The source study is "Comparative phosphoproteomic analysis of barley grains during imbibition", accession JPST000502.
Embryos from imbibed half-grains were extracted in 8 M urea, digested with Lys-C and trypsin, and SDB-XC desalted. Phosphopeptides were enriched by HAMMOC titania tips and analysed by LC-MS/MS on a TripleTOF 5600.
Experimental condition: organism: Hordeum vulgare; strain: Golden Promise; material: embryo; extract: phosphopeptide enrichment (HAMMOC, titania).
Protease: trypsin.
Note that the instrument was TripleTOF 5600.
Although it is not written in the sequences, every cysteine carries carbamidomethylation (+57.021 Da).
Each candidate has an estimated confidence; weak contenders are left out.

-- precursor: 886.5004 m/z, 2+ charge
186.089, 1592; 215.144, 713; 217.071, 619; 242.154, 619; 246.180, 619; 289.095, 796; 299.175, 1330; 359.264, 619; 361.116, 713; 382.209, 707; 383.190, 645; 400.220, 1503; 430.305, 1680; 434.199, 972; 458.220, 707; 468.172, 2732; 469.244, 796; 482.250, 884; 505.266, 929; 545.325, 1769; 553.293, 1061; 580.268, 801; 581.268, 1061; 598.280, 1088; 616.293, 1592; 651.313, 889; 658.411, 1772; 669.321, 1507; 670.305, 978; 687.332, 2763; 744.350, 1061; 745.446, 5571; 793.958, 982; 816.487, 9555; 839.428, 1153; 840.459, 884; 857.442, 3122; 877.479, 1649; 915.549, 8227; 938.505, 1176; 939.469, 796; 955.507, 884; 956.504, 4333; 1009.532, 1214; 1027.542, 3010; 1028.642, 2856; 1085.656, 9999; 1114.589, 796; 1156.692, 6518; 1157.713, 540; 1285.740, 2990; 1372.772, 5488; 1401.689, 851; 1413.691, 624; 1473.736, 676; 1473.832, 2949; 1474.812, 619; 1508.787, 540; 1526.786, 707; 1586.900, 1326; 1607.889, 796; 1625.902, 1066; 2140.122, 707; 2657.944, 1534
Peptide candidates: {"GQLTSEAGLVASLDALVK": "90%"}
Mods: none
Formula: C77H134N20O27
Calculated monoisotopic mass: 1770.9727 Da
Backbone bonds with an ion: 16 of 17
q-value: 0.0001
Precursor neutral mass: 1770.986 Da
Stretches of unproven order: G1-Q2
Assigned peaks: y(2) = 246.18; y(3) = 359.26; y(4) = 430.31; y(5) = 545.33; y(6) = 658.41; y(7) = 745.45; y(8) = 816.49; y(9) = 915.55; y(10) = 1028.64; y(11) = 1085.66; y(12) = 1156.69; y(13) = 1285.74; y(14) = 1372.77; y(15) = 1473.83; y(16) = 1586.90; y(16)²⁺ = 793.96; b(2) = 186.09; b(3) = 299.18; b(4) = 400.22; b(6) = 616.29; b(7) = 687.33; b(8) = 744.35; b(9) = 857.44; b(10) = 956.50; b(11) = 1027.54; b(12) = 1114.59; b(16) = 1526.79; b(17) = 1625.90; b(4)-H2O = 382.21; b(4)-NH3 = 383.19; b(5)-H2O = 469.24; b(6)-H2O = 598.28; b(7)-H2O = 669.32; b(7)-NH3 = 670.31; b(9)-H2O = 839.43; b(10)-H2O = 938.51; b(10)-NH3 = 939.47; b(11)-H2O = 1009.53; b(16)-H2O = 1508.79; b(17)-H2O = 1607.89; parent-H2O²⁺ = 877.48